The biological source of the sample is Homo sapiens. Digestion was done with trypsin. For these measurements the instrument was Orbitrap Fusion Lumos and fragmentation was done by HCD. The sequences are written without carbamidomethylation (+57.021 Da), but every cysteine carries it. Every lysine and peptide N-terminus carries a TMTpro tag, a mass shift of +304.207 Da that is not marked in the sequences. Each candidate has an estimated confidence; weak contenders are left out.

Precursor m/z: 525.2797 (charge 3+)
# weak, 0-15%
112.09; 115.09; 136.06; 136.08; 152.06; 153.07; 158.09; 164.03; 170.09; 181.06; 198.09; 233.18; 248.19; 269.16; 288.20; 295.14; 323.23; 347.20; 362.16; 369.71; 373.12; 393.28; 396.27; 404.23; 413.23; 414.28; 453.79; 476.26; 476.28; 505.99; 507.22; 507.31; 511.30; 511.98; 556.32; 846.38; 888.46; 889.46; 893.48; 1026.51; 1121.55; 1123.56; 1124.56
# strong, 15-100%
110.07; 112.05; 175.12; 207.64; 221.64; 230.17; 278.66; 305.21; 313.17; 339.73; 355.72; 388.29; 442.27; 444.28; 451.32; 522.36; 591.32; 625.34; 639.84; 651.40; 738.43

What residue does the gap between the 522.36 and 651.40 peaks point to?
The residue matching the gap of 129.04 is glutamate (E), residue mass 129.04.

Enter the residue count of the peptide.
Number of residues: 8.

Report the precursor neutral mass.
The calculation (m/z − 1.00728) × 3 returns 1572.817 Da.

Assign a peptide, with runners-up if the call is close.
HNS(ph)ISEAK 99%

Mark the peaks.
313.17 [b3-98(2+)]; 451.32 [y1]; 442.27 [b1]; 305.21 [whole tag]; 278.66 [b2(2+)]; 522.36 [y2]; 738.43 [y4]; 221.64 [b1(2+)]; 110.07 [imm(H)]; 625.34 [b3-98]; 651.40 [y3]; 362.16 [b3(2+)]; 414.28 [a1]; 556.32 [b2]; 413.23 [b5-98(2+)]

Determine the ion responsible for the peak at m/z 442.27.
The identity of the m/z 442.27 peak is b1: the first residue (H), charge 1+.

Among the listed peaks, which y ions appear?
y1, y2, y3 and y4.